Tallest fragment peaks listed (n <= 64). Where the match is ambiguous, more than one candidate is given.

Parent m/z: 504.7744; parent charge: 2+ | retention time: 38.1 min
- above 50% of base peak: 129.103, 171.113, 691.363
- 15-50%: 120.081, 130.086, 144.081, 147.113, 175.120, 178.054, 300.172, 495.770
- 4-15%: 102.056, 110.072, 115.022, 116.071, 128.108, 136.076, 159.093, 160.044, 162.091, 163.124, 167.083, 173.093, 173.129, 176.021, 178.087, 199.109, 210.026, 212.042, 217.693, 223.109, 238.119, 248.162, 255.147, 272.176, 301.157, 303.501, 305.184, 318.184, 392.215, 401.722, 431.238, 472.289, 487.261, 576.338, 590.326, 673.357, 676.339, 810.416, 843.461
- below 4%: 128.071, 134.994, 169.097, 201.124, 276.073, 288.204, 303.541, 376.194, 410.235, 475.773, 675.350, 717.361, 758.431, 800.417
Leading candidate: [Acetyl]-FKDALSGTK
Confidence: 85%
Could also be: another sequence or form [15%]
Elemental formula: C45H73N11O15
Explained intensity: 51%
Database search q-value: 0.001
Protein: Sugar ABC transporter substrate-binding protein (chvE, A0ABT6TLF7)
Residues: 54-62
Order not shown by the fragments: A4-L5
Explained peaks: 691.363 y7, 129.103 y1-H2O, 495.770 precursor-H2O++, 120.081 imm(F), 147.113 y1, 300.172 b2-H2O, 130.086 y1-NH3, 576.338 y6, 392.215 y4, 162.091 a1, 305.184 y3, 248.162 y2, 673.357 y7-H2O, 318.184 b2, 301.157 b2-NH3, 401.722 y8-NH3++, 173.129 internal-LS-CO, 201.124 internal-LS, 410.235 y8++

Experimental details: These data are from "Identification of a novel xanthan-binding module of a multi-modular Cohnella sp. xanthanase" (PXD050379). The sample was obtained from Cohnella sp. Experimental condition: strain: 56 VKM B-36720; genome: JAZDQE000000000; material: culture supernatant (secretome); extract: in-gel tryptic digest. The protease used was trypsin. Spectra from Q Exactive HF, fragmentation method HCD.